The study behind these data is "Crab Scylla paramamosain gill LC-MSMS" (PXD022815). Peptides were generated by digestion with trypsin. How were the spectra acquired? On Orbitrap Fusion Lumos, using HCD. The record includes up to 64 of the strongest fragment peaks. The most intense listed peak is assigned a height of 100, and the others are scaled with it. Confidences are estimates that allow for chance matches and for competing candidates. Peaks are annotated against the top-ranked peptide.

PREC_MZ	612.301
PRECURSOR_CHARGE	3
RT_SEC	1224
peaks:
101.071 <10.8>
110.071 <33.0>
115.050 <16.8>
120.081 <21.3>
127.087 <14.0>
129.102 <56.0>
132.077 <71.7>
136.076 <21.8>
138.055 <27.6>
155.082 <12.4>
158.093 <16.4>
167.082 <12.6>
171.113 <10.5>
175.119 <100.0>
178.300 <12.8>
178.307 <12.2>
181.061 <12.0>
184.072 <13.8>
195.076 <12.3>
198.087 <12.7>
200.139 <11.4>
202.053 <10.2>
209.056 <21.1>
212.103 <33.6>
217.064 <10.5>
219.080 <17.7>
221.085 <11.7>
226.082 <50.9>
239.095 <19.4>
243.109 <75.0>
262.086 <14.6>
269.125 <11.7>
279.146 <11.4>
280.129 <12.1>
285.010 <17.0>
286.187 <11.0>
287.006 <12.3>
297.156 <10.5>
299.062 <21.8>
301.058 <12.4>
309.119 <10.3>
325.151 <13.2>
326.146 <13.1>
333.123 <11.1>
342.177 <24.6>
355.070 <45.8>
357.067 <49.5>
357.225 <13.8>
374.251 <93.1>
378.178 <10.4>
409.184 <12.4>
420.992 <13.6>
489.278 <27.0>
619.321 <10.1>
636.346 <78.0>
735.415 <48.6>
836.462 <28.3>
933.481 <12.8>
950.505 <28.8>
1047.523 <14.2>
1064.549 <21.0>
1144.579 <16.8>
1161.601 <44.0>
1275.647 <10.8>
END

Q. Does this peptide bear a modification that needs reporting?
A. Yes, this peptide has oxidation on M5.

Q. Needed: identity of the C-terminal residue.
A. R, that is, arginine.

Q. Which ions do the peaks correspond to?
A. 175.119: y1 +R; 374.251: y3 +AK; 489.278: y4 +D; 636.346: y5 +F; 735.415: y6 +V; 836.462: y7 +T; 950.505: y8 +N; 1064.549: y9 +N; 1161.601: y10 +P; 1275.647: y11 +N; 243.109: b2 +NQ; 342.177: b3 +V; 158.093: y1-NH3; 286.187: y2-NH3; 357.225: y3-NH3; 619.321: y5-NH3; 933.481: y8-NH3; 1047.523: y9-NH3; 1144.579: y10-NH3; 226.082: b2-NH3; 325.151: b3-NH3; 171.113: internal VA; 200.139: internal AK; 212.103: internal NP; 219.080: internal AM(+15.99); 262.086: internal M(+15.99)N; 326.146: internal NPN; 333.123: internal AM(+15.99)N; 101.071: immonium Q; 120.081: immonium F

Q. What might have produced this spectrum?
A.
1. NQVAM(+15.99)NPNNTVFDAKR (99%)

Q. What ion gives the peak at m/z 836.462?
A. m/z 836.462 corresponds to y7, i.e. the last 7 residues (TVFDAKR), charge 1+.

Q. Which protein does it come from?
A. Heat shock 70 kDa protein cognate 4 (O3P69_009666, A0AAW0SHK9), residues 96 to 111 (not unique: other genes encoding it, 4).

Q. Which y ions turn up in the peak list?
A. y1, y3, y4, y5, y6, y7, y8, y9, y10 and y11.